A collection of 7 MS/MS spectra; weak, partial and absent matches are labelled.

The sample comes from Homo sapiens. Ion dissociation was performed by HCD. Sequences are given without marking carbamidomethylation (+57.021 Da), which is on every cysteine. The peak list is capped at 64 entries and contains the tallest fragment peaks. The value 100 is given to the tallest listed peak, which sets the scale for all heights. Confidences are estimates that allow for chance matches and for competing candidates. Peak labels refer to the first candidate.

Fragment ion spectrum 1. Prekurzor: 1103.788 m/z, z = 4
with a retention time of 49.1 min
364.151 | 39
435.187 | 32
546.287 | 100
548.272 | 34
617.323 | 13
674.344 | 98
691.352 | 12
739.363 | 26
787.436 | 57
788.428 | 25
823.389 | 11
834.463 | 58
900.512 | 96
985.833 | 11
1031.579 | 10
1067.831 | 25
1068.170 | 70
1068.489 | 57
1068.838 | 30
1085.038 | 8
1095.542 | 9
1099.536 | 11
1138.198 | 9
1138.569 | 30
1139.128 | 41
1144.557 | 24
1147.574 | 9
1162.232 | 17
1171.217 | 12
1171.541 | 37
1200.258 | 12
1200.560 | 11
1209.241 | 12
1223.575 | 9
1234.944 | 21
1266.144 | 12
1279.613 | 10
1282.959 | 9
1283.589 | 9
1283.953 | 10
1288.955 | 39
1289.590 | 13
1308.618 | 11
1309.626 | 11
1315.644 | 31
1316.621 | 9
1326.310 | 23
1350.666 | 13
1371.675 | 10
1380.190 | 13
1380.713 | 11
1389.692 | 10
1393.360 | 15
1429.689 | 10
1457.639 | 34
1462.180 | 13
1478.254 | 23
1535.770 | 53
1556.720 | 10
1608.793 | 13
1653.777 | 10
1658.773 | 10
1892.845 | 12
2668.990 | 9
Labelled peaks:
- y6, 546.29
- y7 +A, 617.32
- y8 +G, 674.34
- y9 +L, 787.44
- y10 +L, 900.51
- y21^2, 1144.56
- y24^2 +TQI, 1315.64
- y35^3, 1326.31
- b3 +AYE, 364.15
- b4 +A, 435.19
- b5 +L, 548.27
- b12, 1457.64
- b14 +PV, 1653.78
- b28^3, 1138.20
- b29^3 +V, 1171.22
- y14-NH3, 1371.68
- y16-H2O, 1608.79
Candidates, best first:
* AYEALYNFSHFNPVQTQIFHTLYHTDCNVLLGAPTGSGK isolated at M+1 [leaning, 80%]
* AYEALYNFSHFNPVQ[+0.9840]TQIFHTLYHTDCNVLLGAPTGSGK [doubtful, 5%]

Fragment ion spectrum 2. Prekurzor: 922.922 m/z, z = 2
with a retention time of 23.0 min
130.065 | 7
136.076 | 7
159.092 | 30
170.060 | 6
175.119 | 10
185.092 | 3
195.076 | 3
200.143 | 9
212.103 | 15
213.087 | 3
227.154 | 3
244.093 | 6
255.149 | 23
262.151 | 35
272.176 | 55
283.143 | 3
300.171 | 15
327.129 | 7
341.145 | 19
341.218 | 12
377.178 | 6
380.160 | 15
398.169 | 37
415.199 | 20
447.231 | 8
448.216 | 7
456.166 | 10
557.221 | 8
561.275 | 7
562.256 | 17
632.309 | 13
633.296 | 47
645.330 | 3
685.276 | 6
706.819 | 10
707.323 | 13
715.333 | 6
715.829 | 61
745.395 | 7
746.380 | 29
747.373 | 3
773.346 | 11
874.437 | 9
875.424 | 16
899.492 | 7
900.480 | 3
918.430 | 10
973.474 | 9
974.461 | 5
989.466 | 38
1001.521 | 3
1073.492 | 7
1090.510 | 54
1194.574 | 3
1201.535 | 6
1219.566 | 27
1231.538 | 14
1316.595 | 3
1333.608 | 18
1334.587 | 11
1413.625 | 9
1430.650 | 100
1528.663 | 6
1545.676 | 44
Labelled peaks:
- y1 +R, 175.12
- y2 +S, 262.15
- y3 +N[+0.9840], 377.18
- y4 +A, 448.22
- y5 +N, 562.26
- y6 +A, 633.30
- y7 +I, 746.38
- y8 +E, 875.42
- y9 +N, 989.47
- y10 +T, 1090.51
- y11 +E, 1219.57
- y12 +N, 1333.61
- y13 +P, 1430.65
- y13^2, 715.83
- y14 +D, 1545.68
- y14^2, 773.35
- b2 +WL, 300.17
- b3 +D, 415.20
- y10-NH3, 1073.49
- y11-H2O, 1201.54
- y13-NH3, 1413.63
- y13-H2O^2, 706.82
- y13-NH3^2, 707.32
- y14-NH3, 1528.66
- a2, 272.18
- internal-DP-CO, 185.09
- internal-PN, 212.10
- internal-DP, 213.09
- internal-NE, 244.09
- internal-DPN, 327.13
- internal-PNE, 341.15
- internal-PNETNE, 685.28
- imm(W), 159.09
Candidates, best first:
* WLDPNETNEIANAN[+0.9840]SR [confident, 99%]

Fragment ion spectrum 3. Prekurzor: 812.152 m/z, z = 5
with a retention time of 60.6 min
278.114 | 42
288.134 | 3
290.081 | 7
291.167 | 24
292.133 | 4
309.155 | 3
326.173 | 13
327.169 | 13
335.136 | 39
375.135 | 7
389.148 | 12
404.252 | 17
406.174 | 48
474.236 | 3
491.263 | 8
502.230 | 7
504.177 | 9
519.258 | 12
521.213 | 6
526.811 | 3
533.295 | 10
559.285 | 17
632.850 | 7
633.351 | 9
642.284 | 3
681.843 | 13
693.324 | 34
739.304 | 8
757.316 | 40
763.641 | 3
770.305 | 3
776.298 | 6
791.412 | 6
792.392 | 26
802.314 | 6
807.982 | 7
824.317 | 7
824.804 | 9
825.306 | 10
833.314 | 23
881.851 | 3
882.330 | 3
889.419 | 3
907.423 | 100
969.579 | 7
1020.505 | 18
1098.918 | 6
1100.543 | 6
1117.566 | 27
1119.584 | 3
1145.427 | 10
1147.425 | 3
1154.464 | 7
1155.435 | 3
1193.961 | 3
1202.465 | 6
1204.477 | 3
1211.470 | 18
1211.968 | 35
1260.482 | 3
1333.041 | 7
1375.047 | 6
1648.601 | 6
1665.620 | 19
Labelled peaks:
- y3 +GSK, 291.17
- y4 +I, 404.25
- y5 +E, 533.30
- y6 +C, 693.32
- y7 +V, 792.39
- y8 +D, 907.42
- y9 +I, 1020.51
- y10 +P, 1117.57
- y10^2, 559.29
- b2 +NY, 278.11
- b3 +G, 335.14
- b4 +A, 406.17
- b5 +I, 519.26
- y8-H2O, 889.42
- y10-NH3, 1100.54
- b4-NH3, 389.15
- b5-NH3, 502.23
- a5, 491.26
- internal-TW, 288.13
- internal-CE, 290.08
- internal-YGA, 292.13
- internal-PQT-H2O, 309.16
- internal-DPI, 326.17
- internal-PQT, 327.17
- internal-DVC, 375.14
- internal-DVCE, 504.18
- internal-PGHND, 521.21
- internal-PQTWED, 757.32
Candidates, best first:
* NYGAIPQTWEDPGHNDKHTGCCGDNDPIDVCEIGSK [fairly confident, 90%]

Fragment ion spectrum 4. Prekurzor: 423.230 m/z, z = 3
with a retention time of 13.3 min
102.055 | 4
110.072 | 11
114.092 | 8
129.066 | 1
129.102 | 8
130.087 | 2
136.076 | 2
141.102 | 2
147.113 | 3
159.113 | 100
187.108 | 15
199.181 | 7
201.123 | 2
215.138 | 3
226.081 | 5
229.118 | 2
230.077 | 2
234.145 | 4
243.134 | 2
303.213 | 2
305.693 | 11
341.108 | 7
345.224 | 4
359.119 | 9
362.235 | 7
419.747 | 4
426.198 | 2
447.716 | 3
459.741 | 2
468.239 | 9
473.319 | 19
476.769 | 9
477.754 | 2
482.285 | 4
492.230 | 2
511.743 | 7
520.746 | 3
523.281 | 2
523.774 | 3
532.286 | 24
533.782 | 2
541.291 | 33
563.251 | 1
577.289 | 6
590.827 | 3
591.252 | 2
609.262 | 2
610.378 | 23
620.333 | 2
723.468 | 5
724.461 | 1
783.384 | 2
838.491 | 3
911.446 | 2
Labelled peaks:
- y1 +K, 147.11
- y2 +R, 303.21
- y4 +GL, 473.32
- y5 +H, 610.38
- y5^2, 305.69
- y6 +I, 723.47
- y6^2, 362.24
- y7 +D, 838.49
- y7^2, 419.75
- y8^2 +N, 476.77
- y9^2 +E, 541.29
- y10^2 +V, 590.83
- b2 +SV, 187.11
- y1-H2O, 129.10
- y1-NH3, 130.09
- y9-H2O^2, 532.29
- a2, 159.11
- internal-VE-CO, 201.12
- internal-VE, 229.12
- internal-ND, 230.08
- internal-END-H2O, 341.11
- internal-END, 359.12
- imm(E), 102.06
- imm(H), 110.07
Candidates, best first:
* SVENDIHGLRK [confident, 99%]

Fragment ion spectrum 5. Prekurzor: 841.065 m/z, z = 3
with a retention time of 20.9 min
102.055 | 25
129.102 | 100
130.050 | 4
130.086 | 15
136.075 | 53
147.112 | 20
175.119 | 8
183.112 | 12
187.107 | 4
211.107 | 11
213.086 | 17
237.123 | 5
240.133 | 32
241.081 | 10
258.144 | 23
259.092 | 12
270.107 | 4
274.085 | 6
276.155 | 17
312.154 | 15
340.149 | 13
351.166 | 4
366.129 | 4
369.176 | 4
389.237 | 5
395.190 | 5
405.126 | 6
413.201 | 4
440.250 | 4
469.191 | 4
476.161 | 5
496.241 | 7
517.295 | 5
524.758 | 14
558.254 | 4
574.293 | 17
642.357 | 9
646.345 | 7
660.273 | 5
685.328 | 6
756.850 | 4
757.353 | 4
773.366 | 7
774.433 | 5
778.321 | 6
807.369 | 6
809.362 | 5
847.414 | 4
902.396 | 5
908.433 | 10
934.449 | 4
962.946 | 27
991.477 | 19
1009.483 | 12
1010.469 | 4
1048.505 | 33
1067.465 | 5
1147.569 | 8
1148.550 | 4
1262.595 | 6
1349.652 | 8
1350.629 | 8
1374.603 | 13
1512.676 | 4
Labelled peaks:
- y1 +K, 147.11
- y2 +E, 276.16
- y3 +I, 389.24
- y4 +Q, 517.30
- y5 +E, 646.35
- y6 +K, 774.43
- y7 +C, 934.45
- y8 +G, 991.48
- y8^2, 496.24
- y9 +G, 1048.51
- y9^2, 524.76
- y10 +V, 1147.57
- y10^2, 574.29
- y11 +D, 1262.60
- y13 +YS, 1512.68
- y13^2, 756.85
- y14^2 +T, 807.37
- y17^2 +PDV, 962.95
- b2 +[-17.0265]-QV, 211.11
- b3 +E, 340.15
- b4 +E, 469.19
- b7 +KPD, 809.36
- b8 +V, 908.43
- b9 +T, 1009.48
- b12 +YSD, 1374.60
- y1-H2O, 129.10
- y1-NH3, 130.09
- y2-H2O, 258.14
- a2, 183.11
- a3, 312.15
- internal-PD, 213.09
- internal-EE-H2O, 241.08
- internal-EE, 259.09
- internal-YSD, 366.13
- internal-PDVT, 413.20
- internal-KPDV, 440.25
- imm(E), 102.06
- imm(Y), 136.08
- y13^2+i, 757.35
Candidates, best first:
* [-17.0265]-QVEEKPDVTYSDVGGCKEQIEK [confident, 99%]

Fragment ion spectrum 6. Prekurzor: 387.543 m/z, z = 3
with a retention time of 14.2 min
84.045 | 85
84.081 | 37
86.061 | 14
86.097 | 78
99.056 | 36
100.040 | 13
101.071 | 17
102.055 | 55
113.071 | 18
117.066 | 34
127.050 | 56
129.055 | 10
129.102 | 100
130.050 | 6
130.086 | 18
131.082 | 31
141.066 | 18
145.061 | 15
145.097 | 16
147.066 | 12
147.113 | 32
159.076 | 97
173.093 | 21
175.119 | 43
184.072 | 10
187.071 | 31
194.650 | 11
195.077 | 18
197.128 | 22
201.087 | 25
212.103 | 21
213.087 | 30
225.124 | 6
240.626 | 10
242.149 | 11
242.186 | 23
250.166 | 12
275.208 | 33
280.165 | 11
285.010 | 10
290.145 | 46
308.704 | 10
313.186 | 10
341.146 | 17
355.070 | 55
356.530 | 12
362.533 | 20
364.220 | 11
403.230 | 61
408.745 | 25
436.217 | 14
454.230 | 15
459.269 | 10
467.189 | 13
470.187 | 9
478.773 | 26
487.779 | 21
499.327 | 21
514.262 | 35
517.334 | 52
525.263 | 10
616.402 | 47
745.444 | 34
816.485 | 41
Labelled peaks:
- y1 +K, 147.11
- y2 +K, 275.21
- y3^2 +L, 194.65
- y4 +E, 517.33
- y5 +V, 616.40
- y5^2, 308.70
- y6 +E, 745.44
- y7 +A, 816.49
- y7^2, 408.75
- y8^2 +T, 459.27
- y9^2 +G, 487.78
- b1 +[+42.0106]-G, 100.04
- b2 +S, 187.07
- y1-H2O, 129.10
- y1-NH3, 130.09
- y4-H2O, 499.33
- y4-H2O^2, 250.17
- y6-H2O^2, 364.22
- y9-H2O^2, 478.77
- a2, 159.08
- imm(E-H2O), 84.05
- imm(K-NH3), 84.08
- imm(L/I), 86.10
- imm(E), 102.06
Candidates, best first:
* [+42.0106]-GSGTAEVELKK [confident, 99%]

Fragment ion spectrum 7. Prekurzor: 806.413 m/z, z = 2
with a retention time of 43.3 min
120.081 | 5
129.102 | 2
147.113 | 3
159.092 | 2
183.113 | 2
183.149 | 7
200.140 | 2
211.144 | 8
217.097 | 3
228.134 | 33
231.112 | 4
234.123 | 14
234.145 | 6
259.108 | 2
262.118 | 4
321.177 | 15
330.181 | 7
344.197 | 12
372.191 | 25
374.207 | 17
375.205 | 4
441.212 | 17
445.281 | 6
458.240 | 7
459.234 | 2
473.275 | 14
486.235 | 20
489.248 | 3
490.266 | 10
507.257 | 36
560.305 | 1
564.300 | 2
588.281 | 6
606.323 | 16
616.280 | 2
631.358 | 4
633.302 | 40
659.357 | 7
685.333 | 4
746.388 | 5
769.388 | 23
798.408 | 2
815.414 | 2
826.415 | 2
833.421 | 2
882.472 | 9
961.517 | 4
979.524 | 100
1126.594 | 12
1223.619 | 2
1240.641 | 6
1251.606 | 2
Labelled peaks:
- y1 +K, 147.11
- y2 +S, 234.15
- y3 +S, 321.18
- y4 +W, 507.26
- y5 +V, 606.32
- y6 +Y, 769.39
- y7 +I, 882.47
- y8 +P, 979.52
- y8^2, 490.27
- y9 +F, 1126.59
- y10 +N, 1240.64
- b2 +[-17.0265]-QF, 259.11
- b3 +I, 372.19
- b4 +N, 486.24
- b5 +F, 633.30
- y1-H2O, 129.10
- y4-H2O, 489.25
- y8-H2O, 961.52
- y10-NH3, 1223.62
- b5-NH3, 616.28
- b7-NH3, 826.42
- a2, 231.11
- a3, 344.20
- a4, 458.24
- internal-PI-CO, 183.15
- internal-IN-CO, 200.14
- internal-PI, 211.14
- internal-IN, 228.13
- internal-NF-CO, 234.12
- internal-NF, 262.12
- internal-PIY, 374.21
- internal-FIN, 375.21
- internal-PIYV, 473.28
- internal-PIYVW, 659.36
- internal-PIYVWS, 746.39
- imm(F), 120.08
- imm(W), 159.09
Candidates, best first:
* [-17.0265]-QFINFPIYVWSSK [confident, 99%]